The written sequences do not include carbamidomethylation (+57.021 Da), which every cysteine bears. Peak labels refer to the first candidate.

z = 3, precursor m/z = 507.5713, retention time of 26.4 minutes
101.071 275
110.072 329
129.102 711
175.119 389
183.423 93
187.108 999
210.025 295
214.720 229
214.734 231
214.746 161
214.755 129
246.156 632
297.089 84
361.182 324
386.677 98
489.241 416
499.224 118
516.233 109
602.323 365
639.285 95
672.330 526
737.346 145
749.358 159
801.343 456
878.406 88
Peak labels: 175.119 is y1, 246.156 is y2, 361.182 is y3, 489.241 is y4, 602.323 is y5, 749.358 is y6, 516.233 is b4, 386.677 is b6 2+, 101.071 is imm(Q)
ID: KEEEQQM[+15.9949]LQDAR
Est. probability: 99%
Modifications: oxidation on M7
Precursor error: -1.1 ppm
Explained intensity: 37%
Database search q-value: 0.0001
Taxon: Mus musculus

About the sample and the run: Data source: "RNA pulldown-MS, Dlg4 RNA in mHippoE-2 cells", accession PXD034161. Taxonomy: Mus musculus. Sample conditions: strain: mHippoE-2; material: hippocampal cell line lysate; extract: RNA pulldown, streptavidin-agarose, biotin elution. The proteins had been digested by trypsin. The mass spectrometer was Q Exactive HF.